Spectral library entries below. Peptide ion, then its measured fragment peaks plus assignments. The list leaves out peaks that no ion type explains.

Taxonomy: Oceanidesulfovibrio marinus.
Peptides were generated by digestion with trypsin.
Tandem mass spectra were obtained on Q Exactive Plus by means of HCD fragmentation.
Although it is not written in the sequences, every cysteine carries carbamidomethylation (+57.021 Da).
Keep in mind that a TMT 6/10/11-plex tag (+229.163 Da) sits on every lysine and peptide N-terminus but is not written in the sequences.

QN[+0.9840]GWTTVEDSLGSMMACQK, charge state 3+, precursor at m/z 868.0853
m/z=104.0531 | y=123 | assignment=Imm-M; m/z=230.1700 | y=398 | assignment=cleaved tag; m/z=314.0976 | y=282 | assignment=internal EDS-H2O
m/z=332.1080 | y=128 | assignment=internal EDS; m/z=332.6854 | y=119 | assignment=y3++; m/z=344.1448 | y=104 | assignment=internal VED
m/z=358.2282 | y=150 | assignment=b1; m/z=376.2751 | y=859 | assignment=y1; m/z=473.2552 | y=397 | assignment=b2
m/z=504.3337 | y=571 | assignment=y2; m/z=664.3647 | y=983 | assignment=y3; m/z=716.3551 | y=267 | assignment=b4
m/z=735.4014 | y=999 | assignment=y4; m/z=817.4033 | y=261 | assignment=b5; m/z=866.4419 | y=793 | assignment=y5
m/z=900.4409 | y=250 | assignment=b6-H2O; m/z=918.4520 | y=373 | assignment=b6; m/z=997.4810 | y=214 | assignment=y6
m/z=1017.5194 | y=547 | assignment=b7; m/z=1084.5155 | y=177 | assignment=y7; m/z=1141.5353 | y=503 | assignment=y8
m/z=1146.5627 | y=192 | assignment=b8; m/z=1261.5870 | y=151 | assignment=b9; m/z=1330.6119 | y=239 | assignment=b10-H2O
m/z=1348.6176 | y=110 | assignment=b10
Estimated confidence: confident

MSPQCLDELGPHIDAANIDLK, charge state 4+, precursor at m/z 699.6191
m/z=104.0532 | y=70 | assignment=Imm-M; m/z=110.0716 | y=56 | assignment=Imm-H; m/z=133.0429 | y=75 | assignment=Imm-C(cam)
m/z=230.1699 | y=294 | assignment=cleaved tag; m/z=361.2116 | y=51 | assignment=b1; m/z=376.2751 | y=999 | assignment=y1
m/z=448.2431 | y=99 | assignment=b2; m/z=489.3592 | y=495 | assignment=y2; m/z=604.3863 | y=469 | assignment=y3
m/z=673.3523 | y=101 | assignment=b4; m/z=797.8778 | y=67 | assignment=b12++; m/z=911.9349 | y=66 | assignment=b14++
m/z=947.4563 | y=80 | assignment=b15++; m/z=982.9750 | y=108 | assignment=b16++; m/z=1039.9945 | y=193 | assignment=b17++
Estimated confidence: confident

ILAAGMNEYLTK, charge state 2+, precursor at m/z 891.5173
m/z=136.0754 | y=89 | assignment=Imm-Y; m/z=230.1699 | y=999 | assignment=cleaved tag; m/z=315.2585 | y=369 | assignment=a1
m/z=343.2535 | y=811 | assignment=b1; m/z=376.2750 | y=601 | assignment=y1; m/z=456.3373 | y=506 | assignment=b2
m/z=477.3226 | y=352 | assignment=y2; m/z=527.3748 | y=583 | assignment=b3; m/z=590.4063 | y=173 | assignment=y3
m/z=598.4117 | y=340 | assignment=b4; m/z=655.4328 | y=134 | assignment=b5; m/z=753.4690 | y=182 | assignment=y4
m/z=786.4741 | y=84 | assignment=b6; m/z=882.5146 | y=181 | assignment=y5; m/z=900.5177 | y=80 | assignment=b7
m/z=996.5525 | y=109 | assignment=y6; m/z=1029.5570 | y=142 | assignment=b8; m/z=1184.6188 | y=233 | assignment=y8
m/z=1192.6205 | y=101 | assignment=b9; m/z=1255.6548 | y=184 | assignment=y9; m/z=1305.7080 | y=69 | assignment=b10
m/z=1326.6903 | y=201 | assignment=y10; m/z=1439.7750 | y=235 | assignment=y11
Estimated confidence: confident